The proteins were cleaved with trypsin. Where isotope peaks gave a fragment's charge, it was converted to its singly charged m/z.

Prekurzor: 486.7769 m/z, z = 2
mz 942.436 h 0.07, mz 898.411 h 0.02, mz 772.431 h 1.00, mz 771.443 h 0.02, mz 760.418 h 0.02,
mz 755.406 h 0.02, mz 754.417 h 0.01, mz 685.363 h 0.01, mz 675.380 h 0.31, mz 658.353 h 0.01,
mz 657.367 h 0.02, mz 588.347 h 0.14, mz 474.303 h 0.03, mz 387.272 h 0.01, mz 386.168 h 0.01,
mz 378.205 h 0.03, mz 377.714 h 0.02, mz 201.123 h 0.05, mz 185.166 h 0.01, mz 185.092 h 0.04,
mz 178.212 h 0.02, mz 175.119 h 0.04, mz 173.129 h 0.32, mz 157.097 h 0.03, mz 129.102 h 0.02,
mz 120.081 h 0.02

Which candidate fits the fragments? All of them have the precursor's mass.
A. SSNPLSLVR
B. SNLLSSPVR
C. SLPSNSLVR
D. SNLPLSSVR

C fits best. Number of matched b and y ions: 4 for A, 1 for B, 7 for C and 1 for D.

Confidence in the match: near certain, 99%
What each peak is:
157.097	int. PS-CO
173.129	a2
175.119	y1
185.092	int. PS
201.123	b2
377.714	y7-H2O^2
378.205	y7-NH3^2
386.168	int. PSNS
387.272	y3
474.303	y4
588.347	y5
657.367	y6-H2O
658.353	y6-NH3
675.380	y6
754.417	y7-H2O
755.406	y7-NH3
772.431	y7